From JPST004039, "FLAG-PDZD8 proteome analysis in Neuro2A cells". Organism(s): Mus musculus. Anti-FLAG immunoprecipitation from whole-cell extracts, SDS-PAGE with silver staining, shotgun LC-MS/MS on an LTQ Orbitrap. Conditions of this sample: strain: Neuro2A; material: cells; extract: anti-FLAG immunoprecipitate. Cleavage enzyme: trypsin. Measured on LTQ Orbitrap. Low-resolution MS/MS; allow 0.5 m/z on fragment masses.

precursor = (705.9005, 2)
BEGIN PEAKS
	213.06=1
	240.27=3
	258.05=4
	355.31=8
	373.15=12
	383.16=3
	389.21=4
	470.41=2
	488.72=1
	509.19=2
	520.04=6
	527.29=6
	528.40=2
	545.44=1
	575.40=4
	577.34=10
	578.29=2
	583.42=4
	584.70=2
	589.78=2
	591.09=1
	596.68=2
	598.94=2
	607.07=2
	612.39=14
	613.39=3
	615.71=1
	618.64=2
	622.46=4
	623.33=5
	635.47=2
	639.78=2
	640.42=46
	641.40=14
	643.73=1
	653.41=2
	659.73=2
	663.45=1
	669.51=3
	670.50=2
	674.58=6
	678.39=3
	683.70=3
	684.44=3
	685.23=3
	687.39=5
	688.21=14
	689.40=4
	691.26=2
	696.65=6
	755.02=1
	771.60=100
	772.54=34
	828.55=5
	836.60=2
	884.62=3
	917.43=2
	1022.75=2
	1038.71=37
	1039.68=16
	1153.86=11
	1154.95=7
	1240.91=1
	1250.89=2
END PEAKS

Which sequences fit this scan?
- (cam)-LSDPGIPVSVLTR (confidence 0.90)

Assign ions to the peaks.
240.27 (b2-H2O), 355.31 (b3-H2O), 373.15 (b3), 389.21 (y3), 520.04 (y10 2+), 527.29 (b5), 528.40 (b5 iso1), 575.40 (y5), 577.34 (y11 2+), 622.46 (b6-H2O), 640.42 (b6), 641.40 (b6 iso1), 674.58 (y6), 771.60 (y7), 772.54 (y7 iso1), 884.62 (y8), 1038.71 (y10), 1039.68 (y10 iso1), 1153.86 (y11), 1154.95 (y11 iso1)

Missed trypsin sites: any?
Zero.

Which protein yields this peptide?
Tyrosine-protein kinase JAK1 (Jak1, P52332), residues 736 to 748.

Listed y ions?
y3, y5, y6, y7, y8, y10 and y11.

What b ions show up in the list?
b3, b5 and b6.